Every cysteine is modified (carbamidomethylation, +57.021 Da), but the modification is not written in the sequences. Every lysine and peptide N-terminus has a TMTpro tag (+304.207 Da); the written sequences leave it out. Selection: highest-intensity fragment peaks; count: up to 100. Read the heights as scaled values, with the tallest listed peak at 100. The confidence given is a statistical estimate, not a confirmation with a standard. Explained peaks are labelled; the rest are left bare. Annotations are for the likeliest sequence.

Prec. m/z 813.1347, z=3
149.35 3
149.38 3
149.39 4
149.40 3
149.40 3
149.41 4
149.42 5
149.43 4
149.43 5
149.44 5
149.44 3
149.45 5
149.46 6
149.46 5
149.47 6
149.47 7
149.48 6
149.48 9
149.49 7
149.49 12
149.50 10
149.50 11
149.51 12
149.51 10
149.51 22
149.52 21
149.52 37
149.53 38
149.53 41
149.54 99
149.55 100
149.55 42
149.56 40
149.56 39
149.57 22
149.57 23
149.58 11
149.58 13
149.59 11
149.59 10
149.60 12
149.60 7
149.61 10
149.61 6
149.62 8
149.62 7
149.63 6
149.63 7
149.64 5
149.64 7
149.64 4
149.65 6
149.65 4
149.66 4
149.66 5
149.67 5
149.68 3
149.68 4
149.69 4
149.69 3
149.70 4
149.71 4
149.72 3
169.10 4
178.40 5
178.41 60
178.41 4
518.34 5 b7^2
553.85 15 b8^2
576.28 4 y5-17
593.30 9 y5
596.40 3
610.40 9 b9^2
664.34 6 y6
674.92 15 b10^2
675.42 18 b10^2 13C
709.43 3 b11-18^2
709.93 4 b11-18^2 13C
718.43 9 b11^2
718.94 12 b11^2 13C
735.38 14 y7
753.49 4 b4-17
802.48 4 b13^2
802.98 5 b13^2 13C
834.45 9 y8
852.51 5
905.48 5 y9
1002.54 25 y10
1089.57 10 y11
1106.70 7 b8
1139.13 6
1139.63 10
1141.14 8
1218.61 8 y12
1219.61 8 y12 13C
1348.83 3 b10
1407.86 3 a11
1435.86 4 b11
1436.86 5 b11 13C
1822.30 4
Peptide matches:
1) VRPLPPAAIESPAVAAPAYSR (confidence 0.90)
Elemental formula: C105[13C]7H182N28[15N]2O30
Monoisotopic mass: 2436.3814 Da
Mass error: +0.4 ppm
Matched intensity: 19%
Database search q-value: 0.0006
Protein: Heat shock protein beta-1 (HSPB1, P04792)
Residues: 55-75
Observed mass: 2436.382 Da
Cleavage: one end was not made by the enzyme
Residues the ladder does not order: V1-A7, P17-R21

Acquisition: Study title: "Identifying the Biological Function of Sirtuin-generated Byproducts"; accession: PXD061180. The biological material was derived from Homo sapiens. Digestion was done with trypsin. Tandem mass spectra were obtained on Orbitrap Fusion Lumos by means of HCD fragmentation.